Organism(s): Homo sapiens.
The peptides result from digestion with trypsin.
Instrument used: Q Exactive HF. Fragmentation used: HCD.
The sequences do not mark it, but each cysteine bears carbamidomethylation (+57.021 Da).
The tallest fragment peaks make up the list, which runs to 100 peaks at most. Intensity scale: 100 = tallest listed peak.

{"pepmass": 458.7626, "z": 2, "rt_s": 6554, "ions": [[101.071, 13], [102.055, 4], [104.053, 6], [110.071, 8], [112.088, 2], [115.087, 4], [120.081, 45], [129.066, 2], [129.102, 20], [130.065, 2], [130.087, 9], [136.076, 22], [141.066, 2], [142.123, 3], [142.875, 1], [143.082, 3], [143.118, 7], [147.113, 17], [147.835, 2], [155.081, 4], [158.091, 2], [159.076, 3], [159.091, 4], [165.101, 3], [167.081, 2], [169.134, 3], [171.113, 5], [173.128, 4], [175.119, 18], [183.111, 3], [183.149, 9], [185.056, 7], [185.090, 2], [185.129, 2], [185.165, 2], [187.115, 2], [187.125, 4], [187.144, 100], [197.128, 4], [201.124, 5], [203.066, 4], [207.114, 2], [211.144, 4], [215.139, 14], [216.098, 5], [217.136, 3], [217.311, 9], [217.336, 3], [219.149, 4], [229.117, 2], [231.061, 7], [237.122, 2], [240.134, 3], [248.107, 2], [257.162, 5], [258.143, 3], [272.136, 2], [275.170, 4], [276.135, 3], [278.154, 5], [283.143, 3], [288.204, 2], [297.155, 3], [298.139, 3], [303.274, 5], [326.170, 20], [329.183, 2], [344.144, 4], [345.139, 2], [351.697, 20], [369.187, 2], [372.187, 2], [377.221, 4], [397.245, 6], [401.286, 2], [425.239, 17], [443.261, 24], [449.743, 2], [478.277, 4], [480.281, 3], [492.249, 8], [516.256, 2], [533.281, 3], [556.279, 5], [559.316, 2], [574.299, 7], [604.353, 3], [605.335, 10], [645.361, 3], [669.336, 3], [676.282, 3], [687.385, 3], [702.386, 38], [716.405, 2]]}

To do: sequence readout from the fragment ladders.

Precursor m/z 458.7626, charge 2+, neutral mass 915.511 Da.

y ions: C-terminus first, starting mass water plus a proton (19.018):
y1 147.113: +128.095 = K
y2 278.154: +131.041 = M
y3 377.221: +99.067 = V
y4 492.249: +115.028 = D
y5 605.335: +113.086 = L/I
y6 702.386: +97.051 = P
MH+ exceeds the last y ion by 214.13, corresponding to a gap, perhaps L/I + T

Partial sequence: {214.13}PLDVMK. Mass does not tell L from I, so L stands for either.

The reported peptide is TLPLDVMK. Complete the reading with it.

214.13 = TL (calculated 214.132)
Whole peptide: calculated 915.510 Da, measured 915.511.

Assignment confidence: 0.99
Fragment matches: 104.053 Imm-M | 129.102 y1-H2O | 130.087 y1-NH3 | 147.113 y1 | 187.144 a2 | 197.128 b2-H2O | 215.139 b2 | 278.154 y2 | 326.170 internal PLD | 351.697 y6++ | 377.221 y3 | 425.239 internal PLDV | 492.249 y4 | 556.279 internal PLDVM | 605.335 y5 | 702.386 y6